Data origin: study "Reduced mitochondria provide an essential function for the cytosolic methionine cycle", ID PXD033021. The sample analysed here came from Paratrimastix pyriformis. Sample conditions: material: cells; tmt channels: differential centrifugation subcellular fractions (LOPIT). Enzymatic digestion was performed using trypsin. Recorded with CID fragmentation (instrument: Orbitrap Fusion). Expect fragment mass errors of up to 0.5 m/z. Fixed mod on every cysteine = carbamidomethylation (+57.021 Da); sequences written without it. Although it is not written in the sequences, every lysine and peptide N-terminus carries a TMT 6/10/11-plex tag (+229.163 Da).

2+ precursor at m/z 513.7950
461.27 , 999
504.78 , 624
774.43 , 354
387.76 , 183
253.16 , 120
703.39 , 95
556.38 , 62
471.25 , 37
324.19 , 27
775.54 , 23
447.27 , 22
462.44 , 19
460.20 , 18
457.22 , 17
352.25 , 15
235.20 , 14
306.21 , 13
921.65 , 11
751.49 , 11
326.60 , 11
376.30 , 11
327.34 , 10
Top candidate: NIVFAFS
Certainty: 0.99
Not ruled out: none in contention
PTMs: only the fixed ones; Elemental formula: C47[13C]4H76N9[15N]O12; Monoisotopic mass: 1025.5749 Da; Precursor error: +0.6 ppm; From protein: Nascent polypeptide-associated complex subunit alpha (PAPYR_5623, A0ABQ8UHE0); Precursor neutral mass: 1025.575 Da; Termini: one end was not made by the enzyme
Labelled peaks:
504.78  precursor-H2O++
774.43  b5
253.16  y2
703.39  b4
556.38  b3
471.25  y4
324.19  y3
775.54  b5 isotope
921.65  b6